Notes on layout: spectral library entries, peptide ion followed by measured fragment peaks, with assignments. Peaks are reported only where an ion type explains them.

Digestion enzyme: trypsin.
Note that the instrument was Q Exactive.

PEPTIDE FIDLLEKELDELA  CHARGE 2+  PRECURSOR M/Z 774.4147
102.054	14	immonium E
120.081	100	immonium F
185.129	3	y2-H2O
199.181	4	int. LL-CO
201.123	9	int. ID-CO
203.140	15	y2
215.139	8	int. LE-CO
217.082	3	int. DE-CO
227.175	4	int. LL
229.118	17	int. ID
233.165	82	a2
240.134	11	int. EK-H2O
243.134	11	int. LE
245.077	10	int. DE
258.145	6	int. EK
261.160	23	b2
340.151	4	int. ELD-H2O
342.202	18	int. IDL
356.217	4	int. LLE
358.161	7	int. ELD
369.175	5	int. EKE-H2O
371.231	6	int. LEK
376.187	57	b3
387.188	3	int. EKE
461.276	8	a4
471.246	6	int. DLLE
486.255	6	b8-NH3 2+
487.204	4	int. ELDE
489.272	13	b4
500.271	10	int. LEKE
602.355	3	b5
731.400	3	b6
988.538	6	b8
1216.642	9	b10
Confidence: 0.99

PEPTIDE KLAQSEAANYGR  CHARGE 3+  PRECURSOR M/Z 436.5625
101.071	9	immonium Q
102.056	49	immonium E
112.088	6	immonium R-NH3
115.087	15	int. AA-CO
136.076	60	immonium Y
143.082	6	int. AA
158.092	18	y1-NH3
175.118	46	y1
185.128	6	int. LA
186.088	8	int. AN
198.089	6	int. QS-H2O
199.072	28	int. SE-H2O
200.103	17	int. AQ
214.190	5	a2
215.114	22	y2-NH3
216.097	5	int. QS
217.082	9	int. SE
232.140	34	y2
250.119	23	int. NY-CO
278.114	8	int. NY
313.223	12	b3
378.178	27	y3-NH3
395.205	60	y3
492.219	43	y4-NH3
509.247	100	y4
563.256	9	y5-NH3
580.283	93	y5
651.324	71	y6
657.354	24	b6
Confidence: 0.99